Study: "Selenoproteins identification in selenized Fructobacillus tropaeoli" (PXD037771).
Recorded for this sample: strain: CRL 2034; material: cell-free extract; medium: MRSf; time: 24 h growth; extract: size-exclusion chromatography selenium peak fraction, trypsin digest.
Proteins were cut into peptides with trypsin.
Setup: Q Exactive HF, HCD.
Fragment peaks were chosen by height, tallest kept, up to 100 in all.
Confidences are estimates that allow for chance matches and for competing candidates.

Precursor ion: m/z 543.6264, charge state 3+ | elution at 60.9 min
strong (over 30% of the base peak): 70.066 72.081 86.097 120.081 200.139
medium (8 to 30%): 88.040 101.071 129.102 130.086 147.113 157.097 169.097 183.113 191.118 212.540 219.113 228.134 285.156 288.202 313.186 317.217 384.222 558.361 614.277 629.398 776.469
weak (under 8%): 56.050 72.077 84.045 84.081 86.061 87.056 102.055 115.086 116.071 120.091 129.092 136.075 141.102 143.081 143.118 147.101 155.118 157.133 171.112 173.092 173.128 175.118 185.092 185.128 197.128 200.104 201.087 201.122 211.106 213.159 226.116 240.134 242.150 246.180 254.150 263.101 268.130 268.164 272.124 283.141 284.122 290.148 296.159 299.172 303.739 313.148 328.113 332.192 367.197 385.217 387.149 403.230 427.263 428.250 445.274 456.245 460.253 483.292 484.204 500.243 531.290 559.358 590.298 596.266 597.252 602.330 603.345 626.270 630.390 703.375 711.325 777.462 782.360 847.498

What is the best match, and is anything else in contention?
  NLGVDDPAAFALQAVK (0.99)

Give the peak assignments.
y1	147.113
y2	246.180
y3	317.217
y4	445.274
y5	558.361
y6	629.398
y7	776.469
y8	847.498
b2	228.134
b3	285.156
b4	384.222
b6	614.277
b7	711.325
b8	782.360
y1-H2O	129.102
y1-NH3	130.086
y4-H2O	427.263
y4-NH3	428.250
b2-NH3	211.106
b3-NH3	268.130
b4-NH3	367.197
b6-H2O	596.266
b6-NH3	597.252
a1	87.056
a2	200.139
int AA-CO	115.086
int PA-CO	141.102
int AA	143.081
int LG-CO	143.118
int GV	157.097
int AL-CO	157.133
int PA	169.097
int LG	171.112
int AL	185.128
int AF-CO	191.118
int QA	200.104
int AF	219.113
int PAA	240.134
int LQ	242.150
int GVD	272.124
int DPA	284.122
int AAF	290.148
int QAV	299.172
int ALQ	313.186
int DDP	328.113
int GVDD	387.149
int AFAL	403.230
int FALQ	460.253
imm P	70.066
imm V	72.081
imm Q-NH3	84.045
imm K-NH3	84.081
imm L/I	86.097
imm D	88.040
imm Q	101.071
imm F	120.081

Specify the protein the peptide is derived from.
Amino acid:H+ symporter family (PotE) (R53137_KAKDMLNK_00698, A0ABN9YV96), residues 288 to 303; it is shared, with other genes numbering 1.

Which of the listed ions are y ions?
y1, y2, y3, y4, y5, y6, y7 and y8.